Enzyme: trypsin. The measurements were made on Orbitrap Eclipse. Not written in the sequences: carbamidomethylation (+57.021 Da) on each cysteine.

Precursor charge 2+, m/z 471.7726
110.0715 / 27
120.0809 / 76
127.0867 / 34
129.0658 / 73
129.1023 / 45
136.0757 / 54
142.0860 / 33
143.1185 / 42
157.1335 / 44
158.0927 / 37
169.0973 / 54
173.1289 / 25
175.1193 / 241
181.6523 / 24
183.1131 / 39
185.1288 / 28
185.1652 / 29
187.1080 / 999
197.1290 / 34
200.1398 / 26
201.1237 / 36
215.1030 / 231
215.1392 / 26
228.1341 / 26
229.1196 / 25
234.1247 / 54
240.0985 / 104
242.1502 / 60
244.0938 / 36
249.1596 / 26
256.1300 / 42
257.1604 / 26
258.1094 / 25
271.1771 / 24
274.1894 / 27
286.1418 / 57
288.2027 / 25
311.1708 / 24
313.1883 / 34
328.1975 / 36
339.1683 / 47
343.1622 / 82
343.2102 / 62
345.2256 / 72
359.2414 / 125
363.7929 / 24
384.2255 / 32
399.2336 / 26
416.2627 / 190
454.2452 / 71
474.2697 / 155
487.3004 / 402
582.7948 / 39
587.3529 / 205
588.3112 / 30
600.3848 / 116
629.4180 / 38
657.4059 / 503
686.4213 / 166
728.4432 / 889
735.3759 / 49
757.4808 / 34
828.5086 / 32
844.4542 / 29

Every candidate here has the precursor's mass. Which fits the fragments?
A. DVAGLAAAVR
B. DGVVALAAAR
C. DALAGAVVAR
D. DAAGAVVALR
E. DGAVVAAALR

Option: A; peptide: DVAGLAAAVR. b and y ions matched in the spectrum: 11 for A, 1 for B, 2 for C, 4 for D and 6 for E.

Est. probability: 0.99
Peaks accounted for: 175.1193 (y(1)); 274.1894 (y(2)); 345.2256 (y(3)); 416.2627 (y(4)); 487.3004 (y(5)); 600.3848 (y(6)); 657.4059 (y(7)); 728.4432 (y(8)); 215.1030 (b(2)); 286.1418 (b(3)); 343.1622 (b(4)); 158.0927 (y(1)-NH3); 257.1604 (y(2)-NH3); 328.1975 (y(3)-NH3); 399.2336 (y(4)-NH3); 187.1080 (a(2)); 129.0658 (internal AG); 157.1335 (internal LA-CO); 185.1288 (internal LA); 228.1341 (internal VAG); 242.1502 (internal AGL); 313.1883 (internal AGLA)